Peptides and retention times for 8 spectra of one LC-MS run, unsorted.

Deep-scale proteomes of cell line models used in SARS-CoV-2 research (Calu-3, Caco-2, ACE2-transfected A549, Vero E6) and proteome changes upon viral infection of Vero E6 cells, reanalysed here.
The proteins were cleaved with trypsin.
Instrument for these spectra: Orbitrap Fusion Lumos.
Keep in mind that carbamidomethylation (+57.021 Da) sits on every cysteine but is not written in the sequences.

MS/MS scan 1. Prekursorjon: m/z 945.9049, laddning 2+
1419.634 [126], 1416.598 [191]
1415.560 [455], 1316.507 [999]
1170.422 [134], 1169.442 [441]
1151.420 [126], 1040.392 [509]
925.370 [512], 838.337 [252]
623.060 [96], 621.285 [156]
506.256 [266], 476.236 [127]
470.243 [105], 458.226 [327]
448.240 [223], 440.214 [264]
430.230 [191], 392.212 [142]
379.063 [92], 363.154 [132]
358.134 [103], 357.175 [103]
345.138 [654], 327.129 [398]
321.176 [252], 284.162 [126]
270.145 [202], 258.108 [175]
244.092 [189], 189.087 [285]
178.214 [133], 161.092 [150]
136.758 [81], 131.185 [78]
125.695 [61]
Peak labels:
| m/z | ion |
|---|---|
| 161.092 | a2 |
| 189.087 | b2 |
| 258.108 | b3-H2O |
| 321.176 | y3 |
| 345.138 | b4-H2O |
| 363.154 | b4 |
| 392.212 | y4 |
| 448.240 | a5 |
| 458.226 | b5-H2O |
| 476.236 | b5 |
| 506.256 | y5 |
| 621.285 | y6 |
| 838.337 | y8 |
| 925.370 | y9 |
| 1040.392 | y10 |
| 1151.420 | y11-H2O |
| 1169.442 | y11 |
| 1316.507 | y12 |
| 1415.560 | y13 |
Peptide: TSSSIVFEDSGCDNASSK, probability 0.99
Retention time: 7.8 min

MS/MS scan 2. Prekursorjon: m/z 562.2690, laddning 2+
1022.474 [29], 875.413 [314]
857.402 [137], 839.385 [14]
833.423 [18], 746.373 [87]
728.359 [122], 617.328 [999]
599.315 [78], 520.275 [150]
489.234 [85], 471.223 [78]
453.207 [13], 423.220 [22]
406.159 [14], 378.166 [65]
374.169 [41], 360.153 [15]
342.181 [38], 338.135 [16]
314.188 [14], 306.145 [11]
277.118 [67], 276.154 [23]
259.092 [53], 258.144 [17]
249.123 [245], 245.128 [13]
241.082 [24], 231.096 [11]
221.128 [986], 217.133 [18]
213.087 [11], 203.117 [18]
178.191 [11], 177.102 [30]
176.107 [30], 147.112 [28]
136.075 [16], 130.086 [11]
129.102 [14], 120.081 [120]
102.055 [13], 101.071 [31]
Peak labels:
| m/z | ion |
|---|---|
| 102.055 | E immonium |
| 120.081 | F immonium |
| 129.102 | y1-H2O |
| 130.086 | y1-NH3 |
| 147.112 | y1 |
| 217.133 | internal PF-CO |
| 221.128 | a2 |
| 231.096 | internal EE-CO |
| 241.082 | internal EE-H2O |
| 245.128 | internal PF |
| 249.123 | b2 |
| 258.144 | y2-H2O |
| 259.092 | internal EE |
| 276.154 | y2 |
| 277.118 | internal FE |
| 342.181 | internal PPF |
| 360.153 | b3-H2O |
| 374.169 | internal PFE |
| 378.166 | b3 |
| 406.159 | internal FEE |
| 423.220 | y3 |
| 471.223 | internal EPPF |
| 520.275 | y4 |
| 599.315 | y5-H2O |
| 617.328 | y5 |
| 728.359 | y6-H2O |
| 746.373 | y6 |
| 857.402 | y7-H2O |
| 875.413 | y7 |
| 1022.474 | y8 |
Peptide: TFEEPPFEK, probability 0.99
Retention time: 8.7 min

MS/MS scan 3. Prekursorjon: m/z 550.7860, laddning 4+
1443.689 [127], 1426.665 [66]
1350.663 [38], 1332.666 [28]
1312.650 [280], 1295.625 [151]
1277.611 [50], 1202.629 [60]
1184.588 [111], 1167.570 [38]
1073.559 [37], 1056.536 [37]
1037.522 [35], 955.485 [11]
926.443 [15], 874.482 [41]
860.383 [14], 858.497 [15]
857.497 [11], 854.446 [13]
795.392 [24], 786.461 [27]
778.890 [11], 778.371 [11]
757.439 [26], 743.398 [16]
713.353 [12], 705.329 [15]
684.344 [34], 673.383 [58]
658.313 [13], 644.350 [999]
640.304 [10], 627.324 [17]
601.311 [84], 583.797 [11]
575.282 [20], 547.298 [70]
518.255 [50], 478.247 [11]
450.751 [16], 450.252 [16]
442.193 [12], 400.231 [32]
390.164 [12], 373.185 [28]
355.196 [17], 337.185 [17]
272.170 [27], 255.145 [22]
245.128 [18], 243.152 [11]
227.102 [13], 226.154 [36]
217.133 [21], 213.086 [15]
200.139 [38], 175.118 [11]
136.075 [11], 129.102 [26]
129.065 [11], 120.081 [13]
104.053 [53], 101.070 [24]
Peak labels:
| m/z | ion |
|---|---|
| 101.070 | Q immonium |
| 104.053 | M immonium |
| 120.081 | F immonium |
| 136.075 | Y immonium |
| 175.118 | y1 |
| 213.086 | internal PD |
| 217.133 | internal PF-CO |
| 226.154 | b2 |
| 227.102 | internal PE |
| 245.128 | internal PF |
| 255.145 | y2-NH3 |
| 272.170 | y2 |
| 337.185 | b3-H2O |
| 355.196 | b3 |
| 373.185 | internal PFQ |
| 390.164 | internal PEY |
| 400.231 | y3 |
| 442.193 | internal PDTQ |
| 478.247 | b8++ |
| 518.255 | b4 |
| 547.298 | y4 |
| 583.797 | b10-H2O++ |
| 627.324 | y5-NH3 |
| 644.350 | y5 |
| 713.353 | b12-H2O++ |
| 743.398 | b6 |
| 757.439 | y6 |
| 778.890 | b13++ |
| 955.485 | b8 |
| 1056.536 | b9 |
| 1167.570 | b10-NH3 |
| 1184.588 | b10 |
| 1295.625 | b11-NH3 |
| 1312.650 | b11 |
| 1426.665 | b12-NH3 |
| 1443.689 | b12 |
Peptide: KPEYPKPDTQQMIPFQPR, probability 0.99
Retention time: 9.0 min

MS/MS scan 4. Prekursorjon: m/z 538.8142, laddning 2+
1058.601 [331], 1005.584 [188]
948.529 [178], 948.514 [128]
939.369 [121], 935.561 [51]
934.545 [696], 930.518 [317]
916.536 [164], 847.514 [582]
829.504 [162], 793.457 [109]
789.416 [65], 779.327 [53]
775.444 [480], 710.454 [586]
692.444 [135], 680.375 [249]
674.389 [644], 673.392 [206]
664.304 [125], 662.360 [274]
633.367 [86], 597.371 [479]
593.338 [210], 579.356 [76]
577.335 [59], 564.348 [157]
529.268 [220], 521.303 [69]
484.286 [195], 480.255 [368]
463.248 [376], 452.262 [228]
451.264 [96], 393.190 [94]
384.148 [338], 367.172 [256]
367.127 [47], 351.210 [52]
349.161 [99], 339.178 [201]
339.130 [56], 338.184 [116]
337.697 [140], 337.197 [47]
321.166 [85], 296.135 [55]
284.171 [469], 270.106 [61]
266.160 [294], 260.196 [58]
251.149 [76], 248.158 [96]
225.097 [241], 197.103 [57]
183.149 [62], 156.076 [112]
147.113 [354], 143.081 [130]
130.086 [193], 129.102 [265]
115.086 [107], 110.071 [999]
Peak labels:
| m/z | ion |
|---|---|
| 110.071 | H immonium |
| 115.086 | a2 |
| 129.102 | y1-H2O |
| 130.086 | y1-NH3 |
| 143.081 | b2 |
| 147.113 | y1 |
| 197.103 | internal SH-CO |
| 225.097 | internal SH |
| 251.149 | internal HL |
| 266.160 | y2-H2O |
| 284.171 | y2 |
| 296.135 | internal ASH |
| 338.184 | internal SHL |
| 339.178 | a4 |
| 349.161 | b4-H2O |
| 367.172 | b4 |
| 451.264 | internal SHLL |
| 452.262 | a5 |
| 480.255 | b5 |
| 484.286 | y4 |
| 579.356 | y5-H2O |
| 593.338 | b6 |
| 597.371 | y5 |
| 662.360 | b7-H2O |
| 680.375 | b7 |
| 692.444 | y6-H2O |
| 710.454 | y6 |
| 775.444 | b8-H2O |
| 793.457 | b8 |
| 829.504 | y7-H2O |
| 847.514 | y7 |
| 916.536 | y8-H2O |
| 930.518 | b9 |
| 934.545 | y8 |
| 1005.584 | y9 |
Peptide: AASHLLSIHK, probability 0.99
Retention time: 4.1 min

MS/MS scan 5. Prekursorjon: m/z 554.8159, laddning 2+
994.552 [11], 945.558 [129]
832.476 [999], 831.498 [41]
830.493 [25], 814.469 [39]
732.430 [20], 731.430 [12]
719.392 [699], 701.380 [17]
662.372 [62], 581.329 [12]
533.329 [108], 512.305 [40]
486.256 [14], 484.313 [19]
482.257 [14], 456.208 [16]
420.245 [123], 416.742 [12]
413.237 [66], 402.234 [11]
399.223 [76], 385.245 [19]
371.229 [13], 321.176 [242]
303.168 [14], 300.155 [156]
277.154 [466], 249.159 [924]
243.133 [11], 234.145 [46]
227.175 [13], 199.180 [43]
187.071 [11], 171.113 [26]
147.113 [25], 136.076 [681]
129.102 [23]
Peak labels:
| m/z | ion |
|---|---|
| 129.102 | y1-H2O |
| 136.076 | Y immonium |
| 147.113 | y1 |
| 171.113 | internal IG |
| 187.071 | internal GE |
| 199.180 | internal LI-CO |
| 227.175 | internal LI |
| 234.145 | y2 |
| 243.133 | internal EL |
| 249.159 | a2 |
| 277.154 | b2 |
| 300.155 | internal IGE |
| 303.168 | y3-H2O |
| 321.176 | y3 |
| 399.223 | internal GELV |
| 402.234 | y4-H2O |
| 413.237 | internal LIGE |
| 416.742 | y8++ |
| 420.245 | y4 |
| 533.329 | y5 |
| 662.372 | y6 |
| 701.380 | y7-H2O |
| 719.392 | y7 |
| 814.469 | y8-H2O |
| 832.476 | y8 |
| 945.558 | y9 |
Peptide: YLIGELVSSK, probability 0.99
Retention time: 11.2 min

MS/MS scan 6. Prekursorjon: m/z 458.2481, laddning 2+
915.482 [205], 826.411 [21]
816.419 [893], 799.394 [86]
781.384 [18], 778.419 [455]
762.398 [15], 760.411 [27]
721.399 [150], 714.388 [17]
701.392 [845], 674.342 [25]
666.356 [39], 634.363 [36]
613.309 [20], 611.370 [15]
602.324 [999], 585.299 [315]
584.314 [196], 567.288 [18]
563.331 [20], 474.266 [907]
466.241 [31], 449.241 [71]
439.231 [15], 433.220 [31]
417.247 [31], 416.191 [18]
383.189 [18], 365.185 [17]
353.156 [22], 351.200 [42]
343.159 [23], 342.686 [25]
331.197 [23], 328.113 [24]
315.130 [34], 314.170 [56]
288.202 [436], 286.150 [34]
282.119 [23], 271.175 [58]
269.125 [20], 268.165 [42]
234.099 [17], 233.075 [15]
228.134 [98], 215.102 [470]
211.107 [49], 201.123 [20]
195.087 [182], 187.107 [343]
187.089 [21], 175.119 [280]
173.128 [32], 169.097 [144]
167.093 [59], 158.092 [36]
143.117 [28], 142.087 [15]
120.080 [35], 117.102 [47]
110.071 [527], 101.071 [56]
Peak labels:
| m/z | ion |
|---|---|
| 101.071 | Q immonium |
| 158.092 | y1-NH3 |
| 175.119 | y1 |
| 187.107 | a2 |
| 215.102 | b2 |
| 228.134 | internal VQ |
| 271.175 | y2-NH3 |
| 288.202 | y2 |
| 314.170 | b3 |
| 315.130 | internal QGE |
| 342.686 | y6-NH3++ |
| 343.159 | internal DVQ |
| 351.200 | y6++ |
| 417.247 | y3 |
| 449.241 | parent-H2O++ |
| 474.266 | y4 |
| 584.314 | y5-H2O |
| 585.299 | y5-NH3 |
| 602.324 | y5 |
| 701.392 | y6 |
| 799.394 | y7-NH3 |
| 816.419 | y7 |
| 915.482 | parent |
Peptide: VDVQGEIR, probability 0.99
Retention time: 6.0 min

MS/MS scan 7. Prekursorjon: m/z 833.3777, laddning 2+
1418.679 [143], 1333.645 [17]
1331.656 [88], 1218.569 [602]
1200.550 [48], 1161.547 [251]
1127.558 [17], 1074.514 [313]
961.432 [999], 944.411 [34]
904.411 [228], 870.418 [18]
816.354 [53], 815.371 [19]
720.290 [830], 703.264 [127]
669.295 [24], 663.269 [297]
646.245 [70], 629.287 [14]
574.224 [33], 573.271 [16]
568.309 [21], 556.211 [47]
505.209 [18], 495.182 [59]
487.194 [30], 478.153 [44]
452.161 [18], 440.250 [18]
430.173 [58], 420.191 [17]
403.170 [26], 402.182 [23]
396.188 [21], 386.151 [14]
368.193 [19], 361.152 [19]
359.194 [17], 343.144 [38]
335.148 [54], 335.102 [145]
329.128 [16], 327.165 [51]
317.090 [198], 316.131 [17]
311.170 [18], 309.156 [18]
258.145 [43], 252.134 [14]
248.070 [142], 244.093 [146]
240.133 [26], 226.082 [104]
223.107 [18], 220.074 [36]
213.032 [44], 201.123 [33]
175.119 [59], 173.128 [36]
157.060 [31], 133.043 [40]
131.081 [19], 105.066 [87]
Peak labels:
| m/z | ion |
|---|---|
| 133.043 | C(cam) immonium |
| 173.128 | internal SL-CO |
| 175.119 | y1 |
| 201.123 | internal SL |
| 220.074 | a2 |
| 240.133 | internal SLG-H2O |
| 248.070 | b2 |
| 258.145 | internal SLG |
| 317.090 | b3-H2O |
| 329.128 | internal PAC |
| 335.102 | b3 |
| 335.148 | y2 |
| 343.144 | internal CSL-H2O |
| 361.152 | internal CSL |
| 386.151 | internal GPAC |
| 430.173 | b4-H2O |
| 478.153 | y3-NH3 |
| 487.194 | b5-H2O |
| 495.182 | y3 |
| 505.209 | b5 |
| 574.224 | b6-H2O |
| 646.245 | y5-NH3 |
| 663.269 | y5 |
| 703.264 | y6-NH3 |
| 720.290 | y6 |
| 815.371 | b9-H2O |
| 816.354 | y7-NH3 |
| 904.411 | y8 |
| 944.411 | y9-NH3 |
| 961.432 | y9 |
| 1074.514 | y10 |
| 1161.547 | y11 |
| 1200.550 | y12-H2O |
| 1218.569 | y12 |
| 1331.656 | y13 |
| 1418.679 | y14 |
Peptide: SCSLGSLGALGPACCR, probability 0.99
Retention time: 10.5 min

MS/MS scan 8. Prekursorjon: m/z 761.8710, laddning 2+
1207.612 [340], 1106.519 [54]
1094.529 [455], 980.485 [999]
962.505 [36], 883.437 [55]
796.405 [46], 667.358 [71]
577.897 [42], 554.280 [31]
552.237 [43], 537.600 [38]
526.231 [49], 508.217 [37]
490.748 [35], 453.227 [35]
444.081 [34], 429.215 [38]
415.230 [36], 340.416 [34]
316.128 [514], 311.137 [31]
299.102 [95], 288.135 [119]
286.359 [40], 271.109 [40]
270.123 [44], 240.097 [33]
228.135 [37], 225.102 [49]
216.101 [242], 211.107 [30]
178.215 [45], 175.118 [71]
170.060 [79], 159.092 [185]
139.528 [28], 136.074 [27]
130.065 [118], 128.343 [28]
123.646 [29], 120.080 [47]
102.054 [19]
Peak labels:
| m/z | ion |
|---|---|
| 102.054 | E immonium |
| 120.080 | F immonium |
| 159.092 | W immonium |
| 175.118 | y1 |
| 228.135 | internal IN |
| 288.135 | a2 |
| 316.128 | b2 |
| 429.215 | b3 |
| 453.227 | y3 |
| 490.748 | y8++ |
| 526.231 | b4-NH3 |
| 554.280 | y4 |
| 667.358 | y5 |
| 796.405 | y6 |
| 883.437 | y7 |
| 980.485 | y8 |
| 1094.529 | y9 |
| 1207.612 | y10 |
Peptide: WEINPSELTFMR, probability 0.99
Retention time: 14.9 min